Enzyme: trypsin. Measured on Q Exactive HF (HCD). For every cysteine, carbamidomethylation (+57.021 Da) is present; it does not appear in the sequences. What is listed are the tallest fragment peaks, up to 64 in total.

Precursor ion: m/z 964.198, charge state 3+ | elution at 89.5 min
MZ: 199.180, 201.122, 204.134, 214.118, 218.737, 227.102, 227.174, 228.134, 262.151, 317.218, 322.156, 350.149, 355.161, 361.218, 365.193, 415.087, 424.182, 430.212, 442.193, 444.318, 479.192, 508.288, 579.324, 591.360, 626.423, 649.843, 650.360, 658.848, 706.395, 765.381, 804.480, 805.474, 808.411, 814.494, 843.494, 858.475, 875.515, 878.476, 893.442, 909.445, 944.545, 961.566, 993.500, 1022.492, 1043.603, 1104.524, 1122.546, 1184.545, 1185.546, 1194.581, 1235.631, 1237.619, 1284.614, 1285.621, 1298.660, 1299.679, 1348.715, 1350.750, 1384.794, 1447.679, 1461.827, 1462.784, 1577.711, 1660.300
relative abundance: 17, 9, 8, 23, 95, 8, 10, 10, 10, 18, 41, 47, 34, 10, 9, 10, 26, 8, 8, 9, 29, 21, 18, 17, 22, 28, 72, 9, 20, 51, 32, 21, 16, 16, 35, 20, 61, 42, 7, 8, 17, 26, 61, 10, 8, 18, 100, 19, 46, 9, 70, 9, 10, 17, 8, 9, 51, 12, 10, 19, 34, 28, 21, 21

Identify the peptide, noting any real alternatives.
1. LNHLLNVAPEQSIILLEDIDAAFVSR	0.99

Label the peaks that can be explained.
y2 at 262.151; y3 at 361.218; y4 at 508.288; y5 at 579.324; y6 at 650.360; y7 at 765.381; y8 at 878.476; y9 at 993.500; y10 at 1122.546; y11 at 1235.631; y12 at 1348.715; b2 at 228.134; b3 at 365.193; b5 at 591.360; b7 at 804.480; b8 at 875.515; b12^2+ at 658.848; y10-H2O at 1104.524; b8-NH3 at 858.475; b12-NH3 at 1299.679; b12-H2O^2+ at 649.843; b13-H2O^2+ at 706.395; internal LL-CO at 199.180; internal SI at 201.122; internal NV at 214.118; internal PE at 227.102; internal LL at 227.174; internal PEQ at 355.161; internal PEQS at 442.193

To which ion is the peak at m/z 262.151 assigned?
The ion at m/z 262.151 is y2, corresponding to the last 2 residues (SR), charge 1+.

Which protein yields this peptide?
Mitochondrial chaperone BCS1 (CG4908, Q1EHJ2), residues 267 to 292; the same sequence is also encoded elsewhere (other genes: 1).

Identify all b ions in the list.
b2, b3, b5, b7, b8 and b12.